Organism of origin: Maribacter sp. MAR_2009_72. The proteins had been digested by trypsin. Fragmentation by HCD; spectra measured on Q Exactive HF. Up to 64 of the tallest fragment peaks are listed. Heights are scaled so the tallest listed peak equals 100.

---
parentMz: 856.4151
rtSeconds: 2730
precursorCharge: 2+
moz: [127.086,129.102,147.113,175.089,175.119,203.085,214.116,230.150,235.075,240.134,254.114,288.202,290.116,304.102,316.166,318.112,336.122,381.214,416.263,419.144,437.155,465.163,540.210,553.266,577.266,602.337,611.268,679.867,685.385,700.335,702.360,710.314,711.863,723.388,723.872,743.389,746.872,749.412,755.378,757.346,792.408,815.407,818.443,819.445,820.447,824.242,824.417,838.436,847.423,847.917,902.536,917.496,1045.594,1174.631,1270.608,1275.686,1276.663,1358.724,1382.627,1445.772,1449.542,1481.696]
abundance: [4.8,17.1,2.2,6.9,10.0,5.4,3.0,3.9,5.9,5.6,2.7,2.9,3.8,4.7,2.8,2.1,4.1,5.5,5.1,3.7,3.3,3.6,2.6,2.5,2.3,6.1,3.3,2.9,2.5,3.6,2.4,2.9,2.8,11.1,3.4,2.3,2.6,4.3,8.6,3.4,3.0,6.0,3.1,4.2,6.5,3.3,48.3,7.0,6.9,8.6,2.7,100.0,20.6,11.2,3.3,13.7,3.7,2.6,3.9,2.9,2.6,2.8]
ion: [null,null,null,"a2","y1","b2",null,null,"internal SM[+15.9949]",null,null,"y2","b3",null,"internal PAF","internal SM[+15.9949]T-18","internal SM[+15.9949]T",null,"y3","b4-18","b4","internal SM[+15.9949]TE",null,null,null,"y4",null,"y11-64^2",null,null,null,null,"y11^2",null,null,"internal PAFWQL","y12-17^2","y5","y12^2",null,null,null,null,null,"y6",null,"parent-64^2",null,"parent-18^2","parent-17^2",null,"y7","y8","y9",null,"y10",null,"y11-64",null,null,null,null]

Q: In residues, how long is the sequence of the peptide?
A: A total of 14 residues.

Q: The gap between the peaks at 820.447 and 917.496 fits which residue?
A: Measured gap 97.049 versus residue mass 97.053: a match to proline (P).

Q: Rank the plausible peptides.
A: AMSM[+15.9949]TEKPAFWQLR
P(correct): 99%
Competing matches: none

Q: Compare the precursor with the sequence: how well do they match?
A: The error is -3.8 ppm relative to the theoretical m/z of 856.4184.